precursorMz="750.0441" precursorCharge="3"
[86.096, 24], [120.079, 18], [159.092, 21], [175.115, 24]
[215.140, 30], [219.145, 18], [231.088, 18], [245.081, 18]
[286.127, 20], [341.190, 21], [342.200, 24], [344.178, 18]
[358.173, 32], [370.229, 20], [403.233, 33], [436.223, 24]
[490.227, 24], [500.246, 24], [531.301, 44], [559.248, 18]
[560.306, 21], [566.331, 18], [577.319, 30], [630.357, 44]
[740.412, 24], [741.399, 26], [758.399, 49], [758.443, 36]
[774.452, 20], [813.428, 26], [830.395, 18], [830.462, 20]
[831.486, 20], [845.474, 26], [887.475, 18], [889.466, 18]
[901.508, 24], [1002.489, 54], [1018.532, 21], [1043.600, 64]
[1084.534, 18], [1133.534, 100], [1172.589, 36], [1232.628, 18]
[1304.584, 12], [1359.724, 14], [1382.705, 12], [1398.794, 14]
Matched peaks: y3 +LDR (403.233) | y4 +Q (531.301) | y5 +V (630.357) | y7 +MQ (889.466) | y9 +DE (1133.534) | b4 (490.227) | b7 +LLN (830.462) | y6-H2O (740.412) | y6-NH3 (741.399) | y7-H2O++ (436.223) | b3-NH3 (358.173) | b7-NH3 (813.428) | a2 (219.145) | imm. L/I (86.096) | imm. F (120.079) | imm. W (159.092)
Best candidate: FVQDLLNWVDEMQVQLDR - very likely
PTMs: none
Molecular formula: C100H154N26O31S
Bond coverage: 7 of 17
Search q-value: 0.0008
Organism: Homo sapiens
Order not shown by the fragments: F1-D4, L5-N7, W8-V9, D10-E11, M12-Q13, L16-R18

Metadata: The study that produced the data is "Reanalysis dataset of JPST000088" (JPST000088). Sampled organism(s): Homo sapiens. Peptides were produced with trypsin as the protease. MS used: TripleTOF 5600.